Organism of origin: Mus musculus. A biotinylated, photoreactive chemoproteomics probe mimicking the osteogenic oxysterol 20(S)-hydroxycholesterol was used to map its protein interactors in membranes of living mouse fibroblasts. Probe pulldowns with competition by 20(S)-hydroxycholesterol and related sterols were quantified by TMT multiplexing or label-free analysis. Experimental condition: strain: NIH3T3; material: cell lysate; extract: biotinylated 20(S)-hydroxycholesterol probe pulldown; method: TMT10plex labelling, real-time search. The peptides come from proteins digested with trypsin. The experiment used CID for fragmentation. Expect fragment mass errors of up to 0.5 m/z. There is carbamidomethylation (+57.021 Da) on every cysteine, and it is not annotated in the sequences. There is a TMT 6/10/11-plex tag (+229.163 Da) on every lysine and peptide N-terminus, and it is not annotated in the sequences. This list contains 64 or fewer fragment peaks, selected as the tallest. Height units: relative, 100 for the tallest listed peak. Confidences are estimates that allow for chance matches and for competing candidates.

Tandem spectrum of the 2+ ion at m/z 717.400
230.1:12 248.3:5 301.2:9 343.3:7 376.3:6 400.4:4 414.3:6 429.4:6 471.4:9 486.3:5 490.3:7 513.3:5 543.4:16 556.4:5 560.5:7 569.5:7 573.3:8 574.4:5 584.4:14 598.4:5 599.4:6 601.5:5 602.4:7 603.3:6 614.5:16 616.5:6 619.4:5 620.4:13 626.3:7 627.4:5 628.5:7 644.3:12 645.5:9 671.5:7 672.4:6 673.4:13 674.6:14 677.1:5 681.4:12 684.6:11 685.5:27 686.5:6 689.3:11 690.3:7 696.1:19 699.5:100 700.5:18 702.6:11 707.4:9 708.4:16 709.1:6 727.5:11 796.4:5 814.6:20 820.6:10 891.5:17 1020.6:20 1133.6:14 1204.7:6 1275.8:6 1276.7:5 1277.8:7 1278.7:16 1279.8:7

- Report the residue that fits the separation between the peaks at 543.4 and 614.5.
  A difference of 71.1 is observed; it matches alanine (A), residue mass 71.0.

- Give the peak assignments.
  620.4: y5
707.4: y6
820.6: y7
891.5: y8
1020.6: y9
1133.6: y10
301.2: b1
414.3: b2
543.4: b3
614.5: b4
727.5: b5
814.6: b6
602.4: y5-18
689.3: y6-18
699.5: a5
708.4: precursor-18^2

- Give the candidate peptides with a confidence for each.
  1) AIEAISPGQYR, probability 99%

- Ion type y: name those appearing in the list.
  y5, y6, y7, y8, y9 and y10.

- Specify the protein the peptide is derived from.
  Copper-transporting ATPase 1 (Atp7a, Q64430), residues 334 to 344.